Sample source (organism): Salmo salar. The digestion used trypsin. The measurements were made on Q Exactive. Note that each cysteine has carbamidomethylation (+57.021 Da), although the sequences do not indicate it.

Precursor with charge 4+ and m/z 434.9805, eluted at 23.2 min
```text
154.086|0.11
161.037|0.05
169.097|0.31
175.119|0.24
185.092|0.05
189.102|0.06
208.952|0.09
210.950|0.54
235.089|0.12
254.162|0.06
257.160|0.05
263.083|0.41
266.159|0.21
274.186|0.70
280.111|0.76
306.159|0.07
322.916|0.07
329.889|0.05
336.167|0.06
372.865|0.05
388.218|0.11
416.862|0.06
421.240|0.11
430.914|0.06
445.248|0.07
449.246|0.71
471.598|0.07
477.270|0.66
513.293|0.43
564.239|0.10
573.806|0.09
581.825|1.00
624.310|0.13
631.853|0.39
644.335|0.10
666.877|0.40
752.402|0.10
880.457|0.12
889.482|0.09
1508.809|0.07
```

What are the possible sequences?
CFPAVHKPRPSGEVR
Estimated confidence: firm, 99%

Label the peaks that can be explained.
mz,ion
175.119,y1
274.186,y2
644.335,y6
449.246,y8^2+
513.293,y9^2+
581.825,y10^2+
388.218,y10^3+
421.240,y11^3+
666.877,y12^2+
477.270,y13^3+
257.160,y2-17
880.457,y8-17
280.111,a2
169.097,int(PA)
185.092,int(PS)
254.162,int(PR)
266.159,int(HK)
624.310,int(PRPSGE)

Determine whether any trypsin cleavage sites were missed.
No missed cleavages.